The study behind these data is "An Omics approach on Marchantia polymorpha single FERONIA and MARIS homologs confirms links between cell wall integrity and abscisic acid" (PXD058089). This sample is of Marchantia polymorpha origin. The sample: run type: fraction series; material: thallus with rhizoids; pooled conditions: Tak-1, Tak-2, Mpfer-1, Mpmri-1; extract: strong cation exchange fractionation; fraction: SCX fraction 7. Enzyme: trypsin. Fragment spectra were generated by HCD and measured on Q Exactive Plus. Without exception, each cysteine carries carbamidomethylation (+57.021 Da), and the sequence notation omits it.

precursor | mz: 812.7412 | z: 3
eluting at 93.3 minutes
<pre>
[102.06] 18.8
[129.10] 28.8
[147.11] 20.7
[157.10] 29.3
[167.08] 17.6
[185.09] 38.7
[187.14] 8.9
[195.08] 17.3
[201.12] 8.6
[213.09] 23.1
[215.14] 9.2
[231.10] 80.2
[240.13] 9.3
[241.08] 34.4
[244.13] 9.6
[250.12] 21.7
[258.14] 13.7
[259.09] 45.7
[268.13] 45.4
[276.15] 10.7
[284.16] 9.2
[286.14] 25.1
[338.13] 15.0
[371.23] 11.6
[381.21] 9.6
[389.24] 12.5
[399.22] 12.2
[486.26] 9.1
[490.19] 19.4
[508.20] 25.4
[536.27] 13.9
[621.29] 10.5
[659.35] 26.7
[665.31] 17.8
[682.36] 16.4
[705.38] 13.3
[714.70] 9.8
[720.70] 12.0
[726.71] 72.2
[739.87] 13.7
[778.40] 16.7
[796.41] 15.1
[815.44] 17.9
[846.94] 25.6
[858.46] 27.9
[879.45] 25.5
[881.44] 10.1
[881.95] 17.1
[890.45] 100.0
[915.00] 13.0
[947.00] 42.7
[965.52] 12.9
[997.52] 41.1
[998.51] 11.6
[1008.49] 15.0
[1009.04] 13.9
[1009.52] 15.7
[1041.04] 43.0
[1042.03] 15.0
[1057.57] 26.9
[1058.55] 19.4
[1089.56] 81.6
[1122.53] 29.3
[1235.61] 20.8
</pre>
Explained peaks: a1 = 102.06, y1-H2O = 129.10, y1 = 147.11, internal PS-CO = 157.10, internal PS-H2O = 167.08, internal PS = 185.09, internal TL-CO = 187.14, internal LS = 201.12, internal TL = 215.14, a2 = 231.10, b2-H2O = 241.08, internal DK = 244.13, y2-H2O = 258.14, b2 = 259.09, internal PST-H2O = 268.13, y2 = 276.15, internal PST = 286.14, b3-H2O = 338.13, y3-H2O = 371.23, y3 = 389.24, internal PSTL = 399.22, internal PSTLS = 486.26, y4 = 536.27, y5 = 665.31, y11^2 = 682.36, y19^3 = 726.71, y12^2 = 739.87, y6 = 778.40, y13^2 = 796.41, y14^2 = 846.94, y15-CH4SO^2 = 858.46, y7 = 879.45, y15-H2O^2 = 881.44, y15-NH3^2 = 881.95, y15^2 = 890.45, y16-CH4SO^2 = 915.00, y16^2 = 947.00, y17-CH4SO^2 = 965.52, y17^2 = 997.52, y8 = 1008.49, y18-CH4SO^2 = 1009.04, y18^2 = 1041.04, y19-CH4SO^2 = 1057.57, y19^2 = 1089.56, y9 = 1122.53, y10 = 1235.61
Best candidate: EEPSTLSTLDKLNETLEM[Oxidation]LEK
Probability correct: 99%
Intensity explained: 81% | Bonds covered: 19 of 20 | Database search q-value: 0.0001 | From protein: Uncharacterized protein (AXG93_763s1000, A0A176WPL4) | Position in protein: 11-31 | Neutral mass: 2435.202 Da | Stretches of unproven order: none